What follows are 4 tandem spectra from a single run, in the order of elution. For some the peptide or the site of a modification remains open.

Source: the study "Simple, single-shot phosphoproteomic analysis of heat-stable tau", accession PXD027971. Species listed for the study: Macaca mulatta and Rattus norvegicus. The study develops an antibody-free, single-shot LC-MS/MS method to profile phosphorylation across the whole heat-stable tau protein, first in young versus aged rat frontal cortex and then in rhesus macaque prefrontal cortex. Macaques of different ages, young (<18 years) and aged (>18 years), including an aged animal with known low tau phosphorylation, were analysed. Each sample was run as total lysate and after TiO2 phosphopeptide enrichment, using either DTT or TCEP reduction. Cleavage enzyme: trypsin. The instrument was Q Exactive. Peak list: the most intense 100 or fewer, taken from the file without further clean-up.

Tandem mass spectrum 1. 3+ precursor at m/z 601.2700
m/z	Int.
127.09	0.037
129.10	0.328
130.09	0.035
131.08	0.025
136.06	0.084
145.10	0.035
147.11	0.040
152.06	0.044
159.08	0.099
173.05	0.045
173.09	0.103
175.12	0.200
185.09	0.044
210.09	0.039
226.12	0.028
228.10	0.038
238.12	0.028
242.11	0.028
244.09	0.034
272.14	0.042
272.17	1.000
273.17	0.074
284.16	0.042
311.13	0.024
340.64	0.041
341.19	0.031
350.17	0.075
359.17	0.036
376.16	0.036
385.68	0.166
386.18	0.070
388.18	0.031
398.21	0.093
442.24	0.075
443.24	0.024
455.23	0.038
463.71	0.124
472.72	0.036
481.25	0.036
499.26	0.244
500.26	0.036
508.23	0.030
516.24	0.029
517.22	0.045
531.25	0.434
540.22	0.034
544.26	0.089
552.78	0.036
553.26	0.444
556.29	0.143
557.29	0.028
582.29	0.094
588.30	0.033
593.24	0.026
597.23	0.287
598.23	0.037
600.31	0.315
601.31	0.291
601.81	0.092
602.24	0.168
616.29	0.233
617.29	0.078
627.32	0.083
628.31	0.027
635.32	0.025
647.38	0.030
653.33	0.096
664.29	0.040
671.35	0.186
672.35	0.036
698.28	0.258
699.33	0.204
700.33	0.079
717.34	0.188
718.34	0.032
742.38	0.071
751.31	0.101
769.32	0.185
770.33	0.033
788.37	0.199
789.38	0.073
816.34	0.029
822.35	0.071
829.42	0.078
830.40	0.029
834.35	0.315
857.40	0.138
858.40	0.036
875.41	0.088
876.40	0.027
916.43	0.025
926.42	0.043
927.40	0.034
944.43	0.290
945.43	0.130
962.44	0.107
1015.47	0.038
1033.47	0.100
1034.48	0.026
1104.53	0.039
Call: KGSDEVTASSAATGTS[Phospho]PR (very high)
Fragment assignments: [(175.12, "y1"), (272.17, "y2"), (540.22, "y4"), (597.23, "y5"), (698.28, "y6"), (769.32, "y7"), (388.18, "b4"), (517.22, "b5"), (616.29, "b6"), (717.34, "b7"), (359.17, "b7++"), (788.37, "b8"), (875.41, "b9"), (962.44, "b10"), (1033.47, "b11"), (341.19, "y3-H3PO4"), (442.24, "y4-H3PO4"), (499.26, "y5-H3PO4"), (340.64, "y6-H2O++"), (671.35, "y7-H3PO4"), (751.31, "y7-H2O"), (376.16, "y7-H2O++"), (742.38, "y8-H3PO4"), (822.35, "y8-H2O"), (829.42, "y9-H3PO4"), (916.43, "y10-H3PO4"), (699.33, "b7-H2O"), (350.17, "b7-H2O++"), (385.68, "b8-H2O++"), (857.40, "b9-H2O"), (944.43, "b10-H2O"), (472.72, "b10-H2O++"), (1015.47, "b11-H2O"), (508.23, "b11-H2O++"), (588.30, "a6"), (131.08, "int AS-CO"), (145.10, "int TA-CO"), (159.08, "int AS"), (173.09, "int TA"), (273.17, "y2 isotope"), (386.18, "b8-H2O++ isotope"), (443.24, "y4-H3PO4 isotope"), (598.23, "y5 isotope"), (617.29, "b6 isotope"), (672.35, "y7-H3PO4 isotope"), (700.33, "b7-H2O isotope"), (718.34, "b7 isotope"), (789.38, "b8 isotope"), (858.40, "b9-H2O isotope"), (876.40, "b9 isotope"), (945.43, "b10-H2O isotope"), (1034.48, "b11 isotope")]

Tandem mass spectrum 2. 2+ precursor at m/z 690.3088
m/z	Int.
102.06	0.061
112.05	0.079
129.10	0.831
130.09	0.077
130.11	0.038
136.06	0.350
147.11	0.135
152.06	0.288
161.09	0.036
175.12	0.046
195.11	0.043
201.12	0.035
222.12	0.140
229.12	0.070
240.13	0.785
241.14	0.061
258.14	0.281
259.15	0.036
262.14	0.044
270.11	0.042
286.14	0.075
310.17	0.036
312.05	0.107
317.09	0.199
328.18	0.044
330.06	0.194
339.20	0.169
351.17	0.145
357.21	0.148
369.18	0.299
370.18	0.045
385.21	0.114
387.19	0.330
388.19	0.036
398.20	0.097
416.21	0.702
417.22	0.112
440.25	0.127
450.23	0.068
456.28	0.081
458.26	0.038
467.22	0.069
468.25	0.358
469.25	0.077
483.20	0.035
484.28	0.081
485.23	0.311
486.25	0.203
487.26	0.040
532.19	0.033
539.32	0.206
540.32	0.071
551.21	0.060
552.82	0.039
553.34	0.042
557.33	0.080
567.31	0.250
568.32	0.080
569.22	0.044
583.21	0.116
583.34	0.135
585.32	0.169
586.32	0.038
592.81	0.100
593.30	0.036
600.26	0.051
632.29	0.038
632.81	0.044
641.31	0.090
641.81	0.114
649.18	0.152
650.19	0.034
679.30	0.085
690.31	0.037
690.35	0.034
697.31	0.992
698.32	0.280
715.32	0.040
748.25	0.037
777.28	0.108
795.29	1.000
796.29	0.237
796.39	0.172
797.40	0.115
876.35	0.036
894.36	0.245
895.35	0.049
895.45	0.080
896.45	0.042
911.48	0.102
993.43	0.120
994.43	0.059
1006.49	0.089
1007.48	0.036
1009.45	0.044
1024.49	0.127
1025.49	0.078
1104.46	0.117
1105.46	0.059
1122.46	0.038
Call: EKEVVPDS[Phospho]PGDK (very high)
Fragment assignments: [(147.11, "y1"), (262.14, "y2"), (416.21, "y4"), (583.21, "y5"), (795.29, "y7"), (894.36, "y8"), (993.43, "y9"), (1122.46, "y10"), (258.14, "b2"), (387.19, "b3"), (486.25, "b4"), (585.32, "b5"), (129.10, "y1-H2O"), (130.09, "y1-NH3"), (398.20, "y4-H2O"), (485.23, "y5-H3PO4"), (600.26, "y6-H3PO4"), (697.31, "y7-H3PO4"), (777.28, "y7-H2O"), (876.35, "y8-H2O"), (895.45, "y9-H3PO4"), (1024.49, "y10-H3PO4"), (1104.46, "y10-H2O"), (240.13, "b2-H2O"), (369.18, "b3-H2O"), (468.25, "b4-H2O"), (567.31, "b5-H2O"), (102.06, "a1"), (458.26, "a4"), (557.33, "a5"), (641.31, "precursor-H3PO4++"), (201.12, "int EV-CO"), (229.12, "int EV"), (270.11, "int PGD"), (310.17, "int EVV-H2O"), (328.18, "int EVV"), (339.20, "int KEV-H2O"), (357.21, "int KEV"), (456.28, "int KEVV"), (649.18, "int PDS[Phospho]PGD"), (130.11, "y1-H2O isotope"), (241.14, "b2-H2O isotope"), (259.15, "b2 isotope"), (370.18, "b3-H2O isotope"), (388.19, "b3 isotope"), (417.22, "y4 isotope"), (469.25, "b4-H2O isotope"), (487.26, "b4 isotope"), (568.32, "b5-H2O isotope"), (586.32, "b5 isotope"), (641.81, "precursor-H3PO4++ isotope"), (650.19, "int PDS[Phospho]PGD isotope"), (698.32, "y7-H3PO4 isotope"), (896.45, "y9-H3PO4 isotope"), (994.43, "y9 isotope"), (1025.49, "y10-H3PO4 isotope"), (1105.46, "y10-H2O isotope")]

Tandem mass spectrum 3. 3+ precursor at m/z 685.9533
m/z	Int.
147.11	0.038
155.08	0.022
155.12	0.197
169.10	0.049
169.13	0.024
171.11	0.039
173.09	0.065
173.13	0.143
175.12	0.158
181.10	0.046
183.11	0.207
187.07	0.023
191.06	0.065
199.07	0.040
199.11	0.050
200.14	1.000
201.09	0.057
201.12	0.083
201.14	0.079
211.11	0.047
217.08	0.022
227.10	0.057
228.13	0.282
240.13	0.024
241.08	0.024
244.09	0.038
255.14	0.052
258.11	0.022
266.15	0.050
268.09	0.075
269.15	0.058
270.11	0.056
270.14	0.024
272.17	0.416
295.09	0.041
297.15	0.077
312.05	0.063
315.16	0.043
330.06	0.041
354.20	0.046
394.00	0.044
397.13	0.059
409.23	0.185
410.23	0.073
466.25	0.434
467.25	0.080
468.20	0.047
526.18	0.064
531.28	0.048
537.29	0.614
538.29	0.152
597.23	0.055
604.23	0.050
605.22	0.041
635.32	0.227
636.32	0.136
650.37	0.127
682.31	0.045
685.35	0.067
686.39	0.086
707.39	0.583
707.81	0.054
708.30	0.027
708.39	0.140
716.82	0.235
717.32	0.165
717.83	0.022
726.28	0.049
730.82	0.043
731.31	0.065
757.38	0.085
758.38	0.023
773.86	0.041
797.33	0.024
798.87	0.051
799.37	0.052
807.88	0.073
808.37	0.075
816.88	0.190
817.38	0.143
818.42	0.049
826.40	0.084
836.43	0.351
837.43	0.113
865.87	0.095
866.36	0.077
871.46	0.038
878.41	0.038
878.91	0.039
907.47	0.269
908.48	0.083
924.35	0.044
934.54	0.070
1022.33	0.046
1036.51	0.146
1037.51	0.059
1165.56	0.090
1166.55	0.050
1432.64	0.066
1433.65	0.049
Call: NISLS[Phospho]S[Phospho]EEEAEGLAGHPR (moderate); NIS[Phospho]LSS[Phospho]EEEAEGLAGHPR (very low)
Fragment assignments, assuming the first: [(175.12, "y1"), (272.17, "y2"), (409.23, "y3"), (466.25, "y4"), (537.29, "y5"), (269.15, "y5++"), (650.37, "y6"), (707.39, "y7"), (354.20, "y7++"), (836.43, "y8"), (907.47, "y9"), (1036.51, "y10"), (1165.56, "y11"), (228.13, "b2"), (315.16, "b3"), (255.14, "y2-NH3"), (818.42, "y8-H2O"), (682.31, "y13-H3PO4++"), (865.87, "y16-H3PO4++"), (211.11, "b2-NH3"), (297.15, "b3-H2O"), (200.14, "a2"), (171.11, "int GL"), (173.09, "int EA-CO"), (173.13, "int IS-CO"), (183.11, "int IS-H2O"), (187.07, "int EG"), (201.09, "int EA"), (201.12, "int IS"), (258.11, "int AEG"), (201.14, "a2 isotope"), (410.23, "y3 isotope"), (467.25, "y4 isotope"), (538.29, "y5 isotope"), (708.39, "y7 isotope"), (837.43, "y8 isotope"), (866.36, "y16-H3PO4++ isotope"), (1037.51, "y10 isotope"), (1166.55, "y11 isotope")]

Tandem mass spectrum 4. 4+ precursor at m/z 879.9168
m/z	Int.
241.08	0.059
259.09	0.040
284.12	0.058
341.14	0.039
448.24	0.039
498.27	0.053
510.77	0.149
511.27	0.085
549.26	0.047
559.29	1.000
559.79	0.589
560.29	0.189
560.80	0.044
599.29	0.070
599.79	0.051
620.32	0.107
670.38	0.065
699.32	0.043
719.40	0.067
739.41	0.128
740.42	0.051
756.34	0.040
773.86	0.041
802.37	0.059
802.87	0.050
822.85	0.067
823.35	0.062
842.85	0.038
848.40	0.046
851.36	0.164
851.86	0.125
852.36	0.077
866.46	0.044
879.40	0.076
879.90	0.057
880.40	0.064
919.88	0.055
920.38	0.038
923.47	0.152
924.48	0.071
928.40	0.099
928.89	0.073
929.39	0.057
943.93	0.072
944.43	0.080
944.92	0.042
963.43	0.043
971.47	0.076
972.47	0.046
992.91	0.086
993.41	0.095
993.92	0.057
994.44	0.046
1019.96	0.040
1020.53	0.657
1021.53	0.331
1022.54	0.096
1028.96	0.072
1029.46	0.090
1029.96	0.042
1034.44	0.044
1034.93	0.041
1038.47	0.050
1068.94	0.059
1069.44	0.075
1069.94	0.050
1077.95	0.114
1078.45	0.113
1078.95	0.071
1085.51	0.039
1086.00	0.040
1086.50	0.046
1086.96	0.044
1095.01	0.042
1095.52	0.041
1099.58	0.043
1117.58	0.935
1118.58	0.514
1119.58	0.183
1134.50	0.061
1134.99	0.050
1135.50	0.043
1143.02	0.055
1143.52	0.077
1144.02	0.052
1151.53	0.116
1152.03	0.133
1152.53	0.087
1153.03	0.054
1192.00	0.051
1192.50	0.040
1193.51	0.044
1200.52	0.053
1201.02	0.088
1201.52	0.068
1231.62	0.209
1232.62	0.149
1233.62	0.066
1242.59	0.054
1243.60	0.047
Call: KPSPFLS[Phospho]PSGDHEANGPGETSLNPPGFVTATAEK (high)
Fragment assignments: [(448.24, "y4"), (620.32, "y6"), (866.46, "y8"), (923.47, "y9"), (1020.53, "y10"), (510.77, "y10++"), (1117.58, "y11"), (559.29, "y11++"), (1231.62, "y12"), (670.38, "b6"), (1193.51, "b11"), (822.85, "b15++"), (851.36, "b16++"), (928.40, "b18++"), (992.91, "b19++"), (1086.96, "b21++"), (1200.52, "b23++"), (1099.58, "y11-H2O"), (1085.51, "y22-NH3++"), (739.41, "b7-H3PO4"), (773.86, "b15-H3PO4++"), (802.37, "b16-H3PO4++"), (842.85, "b16-NH3++"), (919.88, "b18-NH3++"), (943.93, "b19-H3PO4++"), (1034.44, "b20-H2O++"), (1077.95, "b21-H2O++"), (1134.99, "b22-NH3++"), (1151.53, "b23-H3PO4++"), (1192.00, "b23-NH3++"), (879.90, "precursor++++"), (284.12, "int PGE"), (341.14, "int GPGE"), (498.27, "int PPGFV"), (511.27, "y10++ isotope"), (559.79, "y11++ isotope"), (560.29, "y11++ 2nd isotope"), (560.80, "y11++ 3rd isotope"), (740.42, "b7-H3PO4 isotope"), (802.87, "b16-H3PO4++ isotope"), (823.35, "b15++ isotope"), (851.86, "b16++ isotope"), (852.36, "b16++ 2nd isotope"), (920.38, "b18-NH3++ isotope"), (924.48, "y9 isotope"), (928.89, "b18++ isotope"), (929.39, "b18++ 2nd isotope"), (944.43, "b19-H3PO4++ isotope"), (944.92, "b19-H3PO4++ 2nd isotope"), (993.41, "b19++ isotope"), (993.92, "b19++ 2nd isotope"), (1021.53, "y10 isotope"), (1022.54, "y10 2nd isotope"), (1034.93, "b20-H2O++ isotope"), (1078.45, "b21-H2O++ isotope"), (1078.95, "b21-H2O++ 2nd isotope"), (1086.00, "y22-NH3++ isotope"), (1086.50, "y22-NH3++ 2nd isotope"), (1118.58, "y11 isotope"), (1119.58, "y11 2nd isotope"), (1135.50, "b22-NH3++ isotope"), (1152.03, "b23-H3PO4++ isotope"), (1152.53, "b23-H3PO4++ 2nd isotope"), (1153.03, "b23-H3PO4++ 3rd isotope"), (1192.50, "b23-NH3++ isotope"), (1201.02, "b23++ isotope"), (1201.52, "b23++ 2nd isotope"), (1232.62, "y12 isotope"), (1233.62, "y12 2nd isotope")]